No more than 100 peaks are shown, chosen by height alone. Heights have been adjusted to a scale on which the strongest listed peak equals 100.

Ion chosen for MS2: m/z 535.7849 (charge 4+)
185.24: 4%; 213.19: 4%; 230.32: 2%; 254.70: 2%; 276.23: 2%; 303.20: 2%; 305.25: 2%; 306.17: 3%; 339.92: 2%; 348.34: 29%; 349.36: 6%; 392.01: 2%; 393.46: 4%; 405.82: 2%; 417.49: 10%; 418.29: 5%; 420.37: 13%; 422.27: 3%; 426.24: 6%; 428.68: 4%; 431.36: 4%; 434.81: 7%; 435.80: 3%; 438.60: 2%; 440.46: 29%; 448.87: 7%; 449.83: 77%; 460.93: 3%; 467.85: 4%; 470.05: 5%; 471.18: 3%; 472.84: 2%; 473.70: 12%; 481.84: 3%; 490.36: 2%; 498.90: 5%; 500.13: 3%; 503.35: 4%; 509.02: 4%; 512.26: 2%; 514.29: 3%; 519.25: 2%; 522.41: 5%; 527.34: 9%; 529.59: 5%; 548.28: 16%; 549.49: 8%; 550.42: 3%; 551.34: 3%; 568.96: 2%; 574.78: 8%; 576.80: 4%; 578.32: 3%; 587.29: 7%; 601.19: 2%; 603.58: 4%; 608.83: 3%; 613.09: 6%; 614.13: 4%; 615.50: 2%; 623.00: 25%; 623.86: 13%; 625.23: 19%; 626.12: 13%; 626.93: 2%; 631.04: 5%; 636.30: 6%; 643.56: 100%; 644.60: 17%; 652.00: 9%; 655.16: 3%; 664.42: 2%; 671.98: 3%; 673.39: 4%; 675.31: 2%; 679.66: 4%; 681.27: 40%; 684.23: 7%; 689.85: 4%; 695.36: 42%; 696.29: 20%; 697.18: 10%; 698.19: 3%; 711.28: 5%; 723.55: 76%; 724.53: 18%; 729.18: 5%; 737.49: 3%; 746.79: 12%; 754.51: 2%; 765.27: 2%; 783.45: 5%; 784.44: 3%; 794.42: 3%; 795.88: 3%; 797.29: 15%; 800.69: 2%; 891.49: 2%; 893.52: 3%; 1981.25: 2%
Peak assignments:
- y3 +ASK, 305.25
- y4 +D, 420.37
- y5 +Q, 548.28
- y6 +F, 695.36
- y6++, 348.34
- y7 +V, 794.42
- y8 +P, 891.49
- y12++, 623.00
- y13++ +I, 679.66
- y18+++, 643.56
- y19+++ +L, 681.27
- b2 +VL, 213.19
- b7, 783.45
- b8++ +I, 448.87
- b11++ +GKA, 576.80
- b12++ +P, 625.23
- b12+++, 417.49
- b13+++ +P, 449.83
- b14++ +V, 723.55
- b15++ +F, 797.29
- b16+++ +Q, 574.78
- a2, 185.24
- y6 13C, 696.29
- b7 13C, 784.44
Rank 1: VLGHFNDIGKAPPVFQDASK (99%)
Bonds covered: 11 of 19 | Measured neutral mass: 2139.110 Da | Residues whose order the peaks leave open: G3-D7, G9-A11, A18-K20

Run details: Taxonomy: Magallana gigas. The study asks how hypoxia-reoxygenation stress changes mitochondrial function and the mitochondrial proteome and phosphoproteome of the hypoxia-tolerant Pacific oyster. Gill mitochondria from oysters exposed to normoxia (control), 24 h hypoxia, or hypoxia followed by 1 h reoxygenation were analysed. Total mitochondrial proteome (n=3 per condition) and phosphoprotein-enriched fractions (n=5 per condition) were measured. Experimental condition: material: gill mitochondria; extract: phosphoprotein-enriched mitochondrial proteins. Proteins were subjected to digestion with trypsin. The experiment used CID for fragmentation. Fragment tolerance: 0.5 m/z.